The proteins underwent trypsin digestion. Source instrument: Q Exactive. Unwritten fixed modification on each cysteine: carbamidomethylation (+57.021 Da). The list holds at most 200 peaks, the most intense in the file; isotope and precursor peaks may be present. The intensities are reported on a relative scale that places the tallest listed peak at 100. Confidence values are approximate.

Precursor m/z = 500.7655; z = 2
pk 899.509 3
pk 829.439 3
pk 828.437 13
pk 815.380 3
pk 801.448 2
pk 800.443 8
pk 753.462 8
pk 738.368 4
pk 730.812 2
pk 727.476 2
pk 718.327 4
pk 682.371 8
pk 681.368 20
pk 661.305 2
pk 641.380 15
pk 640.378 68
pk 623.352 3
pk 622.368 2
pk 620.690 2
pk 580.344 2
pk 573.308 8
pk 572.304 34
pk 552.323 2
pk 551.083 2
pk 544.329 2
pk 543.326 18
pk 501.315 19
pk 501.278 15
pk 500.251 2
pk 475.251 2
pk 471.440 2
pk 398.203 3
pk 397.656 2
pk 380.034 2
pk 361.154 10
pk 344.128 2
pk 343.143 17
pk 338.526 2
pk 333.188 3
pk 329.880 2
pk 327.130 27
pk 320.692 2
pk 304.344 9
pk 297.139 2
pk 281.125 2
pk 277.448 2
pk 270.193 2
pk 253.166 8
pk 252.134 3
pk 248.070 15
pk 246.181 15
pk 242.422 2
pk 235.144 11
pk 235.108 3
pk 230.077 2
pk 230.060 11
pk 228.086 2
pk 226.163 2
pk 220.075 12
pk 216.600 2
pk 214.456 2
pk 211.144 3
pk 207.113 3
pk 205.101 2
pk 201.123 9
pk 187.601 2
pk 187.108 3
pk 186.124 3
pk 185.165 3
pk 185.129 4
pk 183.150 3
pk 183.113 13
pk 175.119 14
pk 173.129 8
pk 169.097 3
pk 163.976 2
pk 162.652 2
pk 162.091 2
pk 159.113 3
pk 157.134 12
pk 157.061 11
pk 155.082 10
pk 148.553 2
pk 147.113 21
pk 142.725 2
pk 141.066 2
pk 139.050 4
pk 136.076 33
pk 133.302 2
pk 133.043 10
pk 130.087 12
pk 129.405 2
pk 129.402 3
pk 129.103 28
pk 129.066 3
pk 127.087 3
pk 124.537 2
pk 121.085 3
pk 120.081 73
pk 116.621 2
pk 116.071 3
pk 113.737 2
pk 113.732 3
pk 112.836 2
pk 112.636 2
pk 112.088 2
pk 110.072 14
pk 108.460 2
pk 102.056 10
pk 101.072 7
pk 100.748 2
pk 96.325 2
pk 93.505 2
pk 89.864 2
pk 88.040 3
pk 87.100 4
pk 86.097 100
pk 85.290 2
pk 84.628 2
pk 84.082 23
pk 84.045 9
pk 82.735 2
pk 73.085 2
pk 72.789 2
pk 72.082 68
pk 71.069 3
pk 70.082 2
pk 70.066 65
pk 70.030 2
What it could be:
#1 CSLPPLTGR (confidence 0.95)
Chemical formula: C42H73N13O13S
Theoretical neutral mass: 999.5172 Da
Intensity explained: 34%
Bond coverage: 5 of 8
Peak identities: Imm-P 70.066, Imm-P 13C 71.069, Imm-L/I 86.097, Imm-L/I 13C 87.100, Imm-R-NH3 112.088, a1 133.043, y1 175.119, a2 220.075, b2-H2O 230.060, b2 248.070, y6²⁺ 320.692, y3 333.188, b3-H2O 343.143, b3 361.154, y5 543.326, y5 13C 544.329, y6-H2O 622.368, y6-NH3 623.352, y6 640.378, y6 13C 641.380, y7 753.462